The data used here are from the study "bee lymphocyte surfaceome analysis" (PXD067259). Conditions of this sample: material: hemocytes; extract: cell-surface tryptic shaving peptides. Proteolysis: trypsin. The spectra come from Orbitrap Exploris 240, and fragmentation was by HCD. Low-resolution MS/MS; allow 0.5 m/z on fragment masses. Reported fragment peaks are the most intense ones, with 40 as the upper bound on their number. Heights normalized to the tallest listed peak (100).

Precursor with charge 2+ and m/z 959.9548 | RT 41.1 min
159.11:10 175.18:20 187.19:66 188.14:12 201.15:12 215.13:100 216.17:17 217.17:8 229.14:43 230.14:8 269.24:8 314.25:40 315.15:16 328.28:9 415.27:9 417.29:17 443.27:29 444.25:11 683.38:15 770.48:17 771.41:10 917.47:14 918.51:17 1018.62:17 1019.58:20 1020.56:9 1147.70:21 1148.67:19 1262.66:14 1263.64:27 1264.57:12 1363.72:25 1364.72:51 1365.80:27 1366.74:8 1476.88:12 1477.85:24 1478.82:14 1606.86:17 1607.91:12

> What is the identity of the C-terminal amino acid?
Arginine [R].

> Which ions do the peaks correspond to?
175.18 = y1 +R; 417.29 = y3 +LE; 683.38 = y5 +HE; 770.48 = y6 +S; 917.47 = y7 +F; 1018.62 = y8 +T; 1147.70 = y9 +E; 1262.66 = y10 +D; 1363.72 = y11 +T; 1476.88 = y12 +L; 215.13 = b2 +DV; 314.25 = b3 +V; 443.27 = b4 +E; 187.19 = a2; 415.27 = a4; 444.25 = b4 13C; 771.41 = y6 13C; 1148.67 = y9 13C

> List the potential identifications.
DVVELTDETFSHELER [0.99]

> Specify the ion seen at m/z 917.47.
m/z 917.47: y7, the last 7 residues (FSHELER), charge 1+.

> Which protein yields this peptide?
Protein disulfide-isomerase (LOC409911, A0A7M7TFL1), residues 22 to 37.

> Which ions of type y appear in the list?
y1, y3, y5, y6, y7, y8, y9, y10, y11 and y12.

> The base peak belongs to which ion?
The peak at m/z 215.13 is the ion b2, which here means the first 2 residues (DV), charge 1+.